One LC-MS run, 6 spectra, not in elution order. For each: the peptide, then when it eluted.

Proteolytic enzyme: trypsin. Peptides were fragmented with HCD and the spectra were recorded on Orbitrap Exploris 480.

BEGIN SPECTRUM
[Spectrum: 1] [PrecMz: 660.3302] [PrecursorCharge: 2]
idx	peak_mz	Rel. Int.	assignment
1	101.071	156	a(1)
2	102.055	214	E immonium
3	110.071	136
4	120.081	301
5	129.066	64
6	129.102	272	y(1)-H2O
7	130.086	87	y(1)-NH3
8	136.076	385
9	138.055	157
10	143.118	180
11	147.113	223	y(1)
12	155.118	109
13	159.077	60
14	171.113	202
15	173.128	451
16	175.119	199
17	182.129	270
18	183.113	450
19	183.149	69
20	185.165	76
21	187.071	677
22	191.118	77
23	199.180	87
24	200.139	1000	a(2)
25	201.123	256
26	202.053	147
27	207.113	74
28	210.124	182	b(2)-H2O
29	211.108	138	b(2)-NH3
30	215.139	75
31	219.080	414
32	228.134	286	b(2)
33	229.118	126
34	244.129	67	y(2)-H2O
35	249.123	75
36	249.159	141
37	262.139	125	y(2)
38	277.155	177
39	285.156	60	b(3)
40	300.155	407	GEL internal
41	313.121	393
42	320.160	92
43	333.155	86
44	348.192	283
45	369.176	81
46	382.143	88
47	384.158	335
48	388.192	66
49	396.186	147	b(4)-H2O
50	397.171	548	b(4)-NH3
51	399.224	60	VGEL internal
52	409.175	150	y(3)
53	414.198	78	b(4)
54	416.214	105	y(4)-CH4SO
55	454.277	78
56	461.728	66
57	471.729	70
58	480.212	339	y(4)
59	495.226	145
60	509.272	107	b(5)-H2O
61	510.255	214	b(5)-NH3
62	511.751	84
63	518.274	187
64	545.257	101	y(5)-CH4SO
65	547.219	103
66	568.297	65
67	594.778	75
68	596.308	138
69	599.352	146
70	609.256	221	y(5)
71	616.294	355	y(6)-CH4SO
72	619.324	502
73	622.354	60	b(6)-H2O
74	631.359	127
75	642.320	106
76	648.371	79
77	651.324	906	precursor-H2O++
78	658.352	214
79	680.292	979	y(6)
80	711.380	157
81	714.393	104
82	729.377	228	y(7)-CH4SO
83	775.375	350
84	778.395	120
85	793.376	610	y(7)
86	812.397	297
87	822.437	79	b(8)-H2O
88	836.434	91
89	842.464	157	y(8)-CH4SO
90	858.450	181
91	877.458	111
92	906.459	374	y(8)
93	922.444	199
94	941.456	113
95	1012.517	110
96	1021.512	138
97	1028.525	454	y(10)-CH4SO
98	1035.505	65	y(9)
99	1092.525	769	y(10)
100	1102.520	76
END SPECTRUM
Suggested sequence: QVGELIAEAM(ox)DK
Confidence in the match: almost certain
Other contenders: none
Eluted at 35.6 min

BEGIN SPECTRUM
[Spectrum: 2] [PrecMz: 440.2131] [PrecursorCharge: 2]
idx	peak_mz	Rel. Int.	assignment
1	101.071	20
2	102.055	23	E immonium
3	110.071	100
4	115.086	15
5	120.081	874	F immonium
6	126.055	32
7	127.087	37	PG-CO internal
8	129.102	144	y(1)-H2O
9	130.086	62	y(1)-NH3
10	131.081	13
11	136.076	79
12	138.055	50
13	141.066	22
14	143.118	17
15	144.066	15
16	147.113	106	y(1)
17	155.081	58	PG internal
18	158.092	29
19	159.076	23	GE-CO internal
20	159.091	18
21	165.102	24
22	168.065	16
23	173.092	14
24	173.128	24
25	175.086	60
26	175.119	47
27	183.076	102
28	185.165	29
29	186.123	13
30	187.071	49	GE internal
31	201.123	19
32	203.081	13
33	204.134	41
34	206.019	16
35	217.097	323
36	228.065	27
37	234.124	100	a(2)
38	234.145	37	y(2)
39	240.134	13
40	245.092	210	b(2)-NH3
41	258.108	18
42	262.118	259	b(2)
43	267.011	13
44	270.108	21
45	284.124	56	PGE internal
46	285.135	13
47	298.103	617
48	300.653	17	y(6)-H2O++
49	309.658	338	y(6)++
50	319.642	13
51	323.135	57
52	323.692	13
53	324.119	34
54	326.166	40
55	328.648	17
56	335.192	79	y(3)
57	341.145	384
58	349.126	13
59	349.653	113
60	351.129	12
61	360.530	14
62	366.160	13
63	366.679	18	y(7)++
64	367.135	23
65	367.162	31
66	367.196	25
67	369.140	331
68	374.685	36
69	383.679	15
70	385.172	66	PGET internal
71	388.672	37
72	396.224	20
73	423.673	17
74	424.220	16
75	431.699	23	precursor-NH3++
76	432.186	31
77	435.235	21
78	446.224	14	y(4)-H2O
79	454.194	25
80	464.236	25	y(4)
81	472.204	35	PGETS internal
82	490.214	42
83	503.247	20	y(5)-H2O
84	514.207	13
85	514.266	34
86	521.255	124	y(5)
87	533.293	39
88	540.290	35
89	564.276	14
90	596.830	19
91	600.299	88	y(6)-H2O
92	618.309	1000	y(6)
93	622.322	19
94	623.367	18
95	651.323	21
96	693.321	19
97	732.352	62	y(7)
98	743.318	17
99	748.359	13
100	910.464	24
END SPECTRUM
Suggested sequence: FNPGETSK
Confidence in the match: almost certain
Other contenders: none
Eluted at 10.2 min

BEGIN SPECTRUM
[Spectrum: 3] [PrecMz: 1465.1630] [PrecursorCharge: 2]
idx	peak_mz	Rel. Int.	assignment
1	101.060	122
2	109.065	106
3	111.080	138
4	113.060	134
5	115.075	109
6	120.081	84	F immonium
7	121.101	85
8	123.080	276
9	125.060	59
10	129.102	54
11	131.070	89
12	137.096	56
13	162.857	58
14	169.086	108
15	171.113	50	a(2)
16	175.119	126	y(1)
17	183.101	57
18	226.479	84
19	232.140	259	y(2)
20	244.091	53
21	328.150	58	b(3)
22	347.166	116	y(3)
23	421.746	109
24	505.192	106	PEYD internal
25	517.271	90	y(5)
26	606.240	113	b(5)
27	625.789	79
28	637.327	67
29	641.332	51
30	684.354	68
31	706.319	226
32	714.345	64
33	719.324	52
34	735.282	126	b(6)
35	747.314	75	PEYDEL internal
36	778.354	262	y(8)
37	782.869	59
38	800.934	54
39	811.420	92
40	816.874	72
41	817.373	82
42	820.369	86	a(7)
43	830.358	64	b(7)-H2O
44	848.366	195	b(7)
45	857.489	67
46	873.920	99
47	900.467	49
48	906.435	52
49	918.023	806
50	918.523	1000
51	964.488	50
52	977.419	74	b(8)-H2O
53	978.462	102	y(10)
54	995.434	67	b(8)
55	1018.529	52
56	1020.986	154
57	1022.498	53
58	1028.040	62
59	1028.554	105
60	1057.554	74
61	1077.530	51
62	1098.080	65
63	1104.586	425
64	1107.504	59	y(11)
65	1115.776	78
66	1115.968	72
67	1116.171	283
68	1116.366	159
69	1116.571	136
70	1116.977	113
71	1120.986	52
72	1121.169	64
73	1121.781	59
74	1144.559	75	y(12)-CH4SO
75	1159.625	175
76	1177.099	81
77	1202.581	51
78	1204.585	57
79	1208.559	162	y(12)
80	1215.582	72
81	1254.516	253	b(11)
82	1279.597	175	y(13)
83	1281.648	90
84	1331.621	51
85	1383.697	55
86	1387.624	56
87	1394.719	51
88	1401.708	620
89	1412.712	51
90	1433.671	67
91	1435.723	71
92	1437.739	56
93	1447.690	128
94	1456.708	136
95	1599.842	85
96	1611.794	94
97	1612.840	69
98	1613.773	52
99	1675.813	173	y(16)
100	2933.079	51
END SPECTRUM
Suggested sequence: TPEYDELFSGDPIWATESIGGM(ox)GLDGR
Confidence in the match: almost certain
Other contenders: none
Eluted at 50.6 min

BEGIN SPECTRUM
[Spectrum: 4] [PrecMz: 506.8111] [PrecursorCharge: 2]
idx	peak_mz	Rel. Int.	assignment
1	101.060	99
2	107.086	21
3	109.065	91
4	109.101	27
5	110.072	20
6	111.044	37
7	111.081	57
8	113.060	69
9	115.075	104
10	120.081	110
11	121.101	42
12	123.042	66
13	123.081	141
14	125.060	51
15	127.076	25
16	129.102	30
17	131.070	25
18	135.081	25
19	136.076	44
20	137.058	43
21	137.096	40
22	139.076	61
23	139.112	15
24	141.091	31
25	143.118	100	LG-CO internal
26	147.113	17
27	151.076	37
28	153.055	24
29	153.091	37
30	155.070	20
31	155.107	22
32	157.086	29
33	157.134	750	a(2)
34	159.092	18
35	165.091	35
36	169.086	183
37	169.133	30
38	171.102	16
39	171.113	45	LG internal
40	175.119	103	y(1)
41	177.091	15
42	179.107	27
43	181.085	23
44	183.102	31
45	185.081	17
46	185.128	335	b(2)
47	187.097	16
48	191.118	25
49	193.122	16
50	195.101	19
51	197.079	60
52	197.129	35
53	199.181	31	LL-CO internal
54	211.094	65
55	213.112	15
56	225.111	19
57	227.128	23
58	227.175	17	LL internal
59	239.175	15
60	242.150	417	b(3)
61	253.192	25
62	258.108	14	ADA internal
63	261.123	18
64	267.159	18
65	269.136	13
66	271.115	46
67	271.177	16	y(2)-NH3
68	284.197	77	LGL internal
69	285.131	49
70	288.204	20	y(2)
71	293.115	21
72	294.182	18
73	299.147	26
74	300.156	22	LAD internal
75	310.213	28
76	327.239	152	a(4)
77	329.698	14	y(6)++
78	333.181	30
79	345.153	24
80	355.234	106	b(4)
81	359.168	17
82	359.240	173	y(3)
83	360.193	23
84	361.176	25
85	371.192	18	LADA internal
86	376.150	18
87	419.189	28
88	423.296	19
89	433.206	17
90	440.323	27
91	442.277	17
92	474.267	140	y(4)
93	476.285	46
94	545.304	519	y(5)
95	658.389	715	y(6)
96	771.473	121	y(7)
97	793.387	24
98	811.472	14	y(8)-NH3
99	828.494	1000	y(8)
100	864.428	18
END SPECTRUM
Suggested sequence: ALGLLADALR
Confidence in the match: almost certain
Other contenders: none
Eluted at 45.7 min

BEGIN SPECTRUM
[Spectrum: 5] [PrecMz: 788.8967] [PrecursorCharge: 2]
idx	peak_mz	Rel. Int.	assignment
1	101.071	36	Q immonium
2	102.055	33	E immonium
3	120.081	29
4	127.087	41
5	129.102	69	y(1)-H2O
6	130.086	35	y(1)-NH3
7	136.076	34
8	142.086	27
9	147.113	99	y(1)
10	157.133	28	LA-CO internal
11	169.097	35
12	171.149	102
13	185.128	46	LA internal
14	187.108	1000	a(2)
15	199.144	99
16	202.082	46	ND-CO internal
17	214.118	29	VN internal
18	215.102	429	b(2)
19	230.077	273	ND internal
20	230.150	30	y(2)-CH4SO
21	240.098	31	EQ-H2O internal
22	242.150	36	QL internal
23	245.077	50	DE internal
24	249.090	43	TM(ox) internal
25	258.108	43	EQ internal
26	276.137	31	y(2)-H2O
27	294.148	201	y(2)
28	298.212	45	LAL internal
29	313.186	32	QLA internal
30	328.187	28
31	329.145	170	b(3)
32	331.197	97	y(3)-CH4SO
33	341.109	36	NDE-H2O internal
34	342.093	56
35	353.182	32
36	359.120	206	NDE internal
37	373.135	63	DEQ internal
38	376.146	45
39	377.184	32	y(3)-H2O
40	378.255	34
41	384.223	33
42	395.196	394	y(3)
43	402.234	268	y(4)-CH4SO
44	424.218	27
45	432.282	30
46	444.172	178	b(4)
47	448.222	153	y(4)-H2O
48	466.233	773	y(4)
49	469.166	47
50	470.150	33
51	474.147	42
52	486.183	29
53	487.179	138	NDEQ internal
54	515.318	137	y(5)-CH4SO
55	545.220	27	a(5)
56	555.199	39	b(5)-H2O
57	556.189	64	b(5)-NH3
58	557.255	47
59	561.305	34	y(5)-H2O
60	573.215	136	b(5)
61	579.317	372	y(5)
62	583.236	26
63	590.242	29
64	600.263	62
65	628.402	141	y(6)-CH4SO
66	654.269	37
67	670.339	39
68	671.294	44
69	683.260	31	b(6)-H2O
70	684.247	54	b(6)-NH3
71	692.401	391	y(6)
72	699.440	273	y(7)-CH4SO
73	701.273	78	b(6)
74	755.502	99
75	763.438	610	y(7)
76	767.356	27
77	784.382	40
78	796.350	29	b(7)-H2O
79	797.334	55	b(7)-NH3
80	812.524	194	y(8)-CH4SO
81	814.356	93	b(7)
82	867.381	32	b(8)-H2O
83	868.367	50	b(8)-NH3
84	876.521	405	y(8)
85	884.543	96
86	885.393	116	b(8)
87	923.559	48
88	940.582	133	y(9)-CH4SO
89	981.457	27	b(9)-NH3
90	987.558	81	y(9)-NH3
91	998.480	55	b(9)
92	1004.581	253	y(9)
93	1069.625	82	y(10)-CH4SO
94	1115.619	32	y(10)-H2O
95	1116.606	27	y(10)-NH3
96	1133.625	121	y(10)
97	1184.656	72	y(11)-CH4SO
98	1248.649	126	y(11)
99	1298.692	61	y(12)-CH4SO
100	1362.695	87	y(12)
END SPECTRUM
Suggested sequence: DVNDEQLALIATM(ox)K
Confidence in the match: almost certain
Other contenders: none
Eluted at 42.2 min

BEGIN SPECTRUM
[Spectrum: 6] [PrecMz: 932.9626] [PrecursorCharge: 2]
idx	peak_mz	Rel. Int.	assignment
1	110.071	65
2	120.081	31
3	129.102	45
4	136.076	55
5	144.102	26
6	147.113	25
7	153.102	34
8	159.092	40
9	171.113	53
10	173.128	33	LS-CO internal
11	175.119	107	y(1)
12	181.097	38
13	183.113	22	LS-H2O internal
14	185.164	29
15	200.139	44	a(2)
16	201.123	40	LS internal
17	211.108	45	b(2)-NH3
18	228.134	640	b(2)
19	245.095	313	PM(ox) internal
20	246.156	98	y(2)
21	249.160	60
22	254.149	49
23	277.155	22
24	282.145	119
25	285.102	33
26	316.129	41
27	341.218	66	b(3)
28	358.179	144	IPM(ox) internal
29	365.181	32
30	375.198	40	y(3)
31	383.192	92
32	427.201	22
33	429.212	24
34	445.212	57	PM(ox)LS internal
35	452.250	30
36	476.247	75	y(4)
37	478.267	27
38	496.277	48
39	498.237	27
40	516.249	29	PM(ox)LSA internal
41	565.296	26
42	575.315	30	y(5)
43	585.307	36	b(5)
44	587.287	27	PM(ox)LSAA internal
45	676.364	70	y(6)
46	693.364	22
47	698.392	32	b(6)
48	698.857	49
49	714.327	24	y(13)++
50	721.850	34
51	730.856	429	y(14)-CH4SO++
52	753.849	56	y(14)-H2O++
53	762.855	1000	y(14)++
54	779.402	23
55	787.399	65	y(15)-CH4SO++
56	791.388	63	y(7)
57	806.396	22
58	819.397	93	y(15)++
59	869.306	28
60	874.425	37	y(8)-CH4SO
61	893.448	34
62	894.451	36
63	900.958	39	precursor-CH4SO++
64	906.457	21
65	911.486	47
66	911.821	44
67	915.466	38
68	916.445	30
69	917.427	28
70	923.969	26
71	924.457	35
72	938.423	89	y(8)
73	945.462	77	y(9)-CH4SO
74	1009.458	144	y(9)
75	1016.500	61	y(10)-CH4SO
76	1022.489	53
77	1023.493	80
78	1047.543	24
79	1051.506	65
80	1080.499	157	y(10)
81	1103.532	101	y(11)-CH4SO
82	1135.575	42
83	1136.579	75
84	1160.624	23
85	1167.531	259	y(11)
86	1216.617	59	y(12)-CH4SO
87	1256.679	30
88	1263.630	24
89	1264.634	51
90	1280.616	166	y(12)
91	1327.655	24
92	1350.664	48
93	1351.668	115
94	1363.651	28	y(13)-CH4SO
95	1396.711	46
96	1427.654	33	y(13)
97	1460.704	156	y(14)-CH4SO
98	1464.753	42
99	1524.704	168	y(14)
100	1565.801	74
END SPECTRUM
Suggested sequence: LNIPM(ox)LSAAM(ox)DTVTEAR
Confidence in the match: almost certain
Other contenders: none
Eluted at 43.0 min